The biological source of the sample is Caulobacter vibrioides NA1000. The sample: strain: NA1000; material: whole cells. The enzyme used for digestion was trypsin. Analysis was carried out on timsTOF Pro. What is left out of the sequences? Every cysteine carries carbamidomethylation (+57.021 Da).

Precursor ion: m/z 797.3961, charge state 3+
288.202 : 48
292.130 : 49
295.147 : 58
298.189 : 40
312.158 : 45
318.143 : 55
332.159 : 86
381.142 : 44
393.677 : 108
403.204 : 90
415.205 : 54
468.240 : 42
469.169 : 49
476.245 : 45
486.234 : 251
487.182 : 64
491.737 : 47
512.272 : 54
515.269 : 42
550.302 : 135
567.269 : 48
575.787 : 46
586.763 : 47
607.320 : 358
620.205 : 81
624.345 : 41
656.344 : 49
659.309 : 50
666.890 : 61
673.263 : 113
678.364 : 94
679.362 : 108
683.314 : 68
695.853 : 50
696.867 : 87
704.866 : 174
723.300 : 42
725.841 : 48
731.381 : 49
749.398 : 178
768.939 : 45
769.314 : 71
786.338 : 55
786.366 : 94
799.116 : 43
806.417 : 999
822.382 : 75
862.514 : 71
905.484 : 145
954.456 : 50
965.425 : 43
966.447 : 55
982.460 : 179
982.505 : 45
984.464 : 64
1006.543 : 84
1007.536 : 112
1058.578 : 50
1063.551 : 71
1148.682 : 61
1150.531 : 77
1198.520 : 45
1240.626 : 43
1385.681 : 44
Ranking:
1. WEGNADLPVPAYATVGAAGFDLR (0.99)
Mods: none | Precursor error: -1.6 ppm | Share of listed intensity explained: 52% | Cleavages seen: 13 of 22 | Protein: Deoxyuridine 5'-triphosphate nucleotidohydrolase (dut, B8GVZ0) | Protein's organism: Caulobacter vibrioides | Order not shown by the fragments: W1-D6, P8-V9, Y12-A13, F20-D21, L22-R23
Marked peaks:
288.202 : 48 "y2"
292.130 : 49 "none"
295.147 : 58 "none"
298.189 : 40 "none"
312.158 : 45 "none"
318.143 : 55 "none"
332.159 : 86 "int(PAY)"
381.142 : 44 "none"
393.677 : 108 "none"
403.204 : 90 "none"
415.205 : 54 "none"
468.240 : 42 "none"
469.169 : 49 "none"
476.245 : 45 "none"
486.234 : 251 "none"
487.182 : 64 "none"
491.737 : 47 "none"
512.272 : 54 "none"
515.269 : 42 "none"
550.302 : 135 "y4"
567.269 : 48 "none"
575.787 : 46 "none"
586.763 : 47 "none"
607.320 : 358 "y5"
620.205 : 81 "none"
624.345 : 41 "none"
656.344 : 49 "y13²⁺"
659.309 : 50 "none"
666.890 : 61 "none"
673.263 : 113 "b6"
678.364 : 94 "y6"
679.362 : 108 "none"
683.314 : 68 "none"
695.853 : 50 "y14-H2O²⁺"
696.867 : 87 "none"
704.866 : 174 "y14²⁺"
723.300 : 42 "none"
725.841 : 48 "none"
731.381 : 49 "y7-H2O"
749.398 : 178 "y7"
768.939 : 45 "none"
769.314 : 71 "b7-NH3"
786.338 : 55 "b7"
786.366 : 94 "none"
799.116 : 43 "none"
806.417 : 999 "y8"
822.382 : 75 "none"
862.514 : 71 "none"
905.484 : 145 "y9"
954.456 : 50 "none"
965.425 : 43 "b9-NH3"
966.447 : 55 "none"
982.460 : 179 "b9"
982.505 : 45 "none"
984.464 : 64 "none"
1006.543 : 84 "y10"
1007.536 : 112 "none"
1058.578 : 50 "none"
1063.551 : 71 "none"
1148.682 : 61 "none"
1150.531 : 77 "b11"
1198.520 : 45 "none"
1240.626 : 43 "y12"
1385.681 : 44 "none"